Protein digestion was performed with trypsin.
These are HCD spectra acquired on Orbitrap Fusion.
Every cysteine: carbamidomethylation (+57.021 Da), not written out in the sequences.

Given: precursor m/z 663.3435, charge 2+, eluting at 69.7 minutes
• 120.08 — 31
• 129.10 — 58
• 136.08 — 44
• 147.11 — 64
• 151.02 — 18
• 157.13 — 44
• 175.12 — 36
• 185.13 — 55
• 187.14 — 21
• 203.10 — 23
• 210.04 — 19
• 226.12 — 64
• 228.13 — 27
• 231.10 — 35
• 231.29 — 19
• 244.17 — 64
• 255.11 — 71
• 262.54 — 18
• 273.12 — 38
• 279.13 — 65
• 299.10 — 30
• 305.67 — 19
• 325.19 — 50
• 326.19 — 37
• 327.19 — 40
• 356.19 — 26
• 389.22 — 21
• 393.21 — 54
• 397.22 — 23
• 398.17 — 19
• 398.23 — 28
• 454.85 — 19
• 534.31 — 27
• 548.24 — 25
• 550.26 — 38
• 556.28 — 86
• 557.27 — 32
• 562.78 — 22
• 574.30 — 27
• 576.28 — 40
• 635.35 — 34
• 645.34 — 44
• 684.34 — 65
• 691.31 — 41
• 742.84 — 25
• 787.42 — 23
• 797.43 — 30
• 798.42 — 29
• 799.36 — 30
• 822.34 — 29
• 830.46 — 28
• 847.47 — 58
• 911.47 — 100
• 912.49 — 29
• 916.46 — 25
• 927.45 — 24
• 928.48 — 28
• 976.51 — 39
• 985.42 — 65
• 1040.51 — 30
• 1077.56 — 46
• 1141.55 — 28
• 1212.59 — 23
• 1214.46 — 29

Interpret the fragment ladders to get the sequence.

With m/z 663.3435 and charge 2+, the precursor has a neutral mass of 1324.672 Da.

Starting from water plus a proton (19.018), the y series reads from the C-terminus:
y1 147.11: +128.09 = K
y3 393.21: +246.10 = tentatively M(+15.99) + V, order unknown
y4 556.28: +163.07 = Y
y5 684.34: +128.06 = Q
y6 797.43: +113.09 = L/I
y7 911.47: +114.04 = N
y8 1040.51: +129.04 = E
y9 1141.55: +101.04 = T
y10 1212.59: +71.04 = A
From the end of the y ladder to the whole peptide (MH+): 113.09 = L/I

From these steps alone: LATENLQY<gap 246.10>K. Read L as L or I.

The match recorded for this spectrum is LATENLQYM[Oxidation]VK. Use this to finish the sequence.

M[Oxidation]V weighs 246.104, for the gap of 246.10.
Calculated mass 1324.670 Da; observed 1324.672 Da.

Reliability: 99%
Marked peaks: 129.10 [y1-H2O], 136.08 [Y immonium], 147.11 [y1], 157.13 [a2], 185.13 [b2], 356.19 [int NLQ], 393.21 [y3], 556.28 [y4], 562.78 [y9-NH3²⁺], 684.34 [y5], 797.43 [y6], 847.47 [y7-CH4SO], 911.47 [y7], 976.51 [y8-CH4SO], 1040.51 [y8], 1077.56 [y9-CH4SO], 1141.55 [y9], 1212.59 [y10]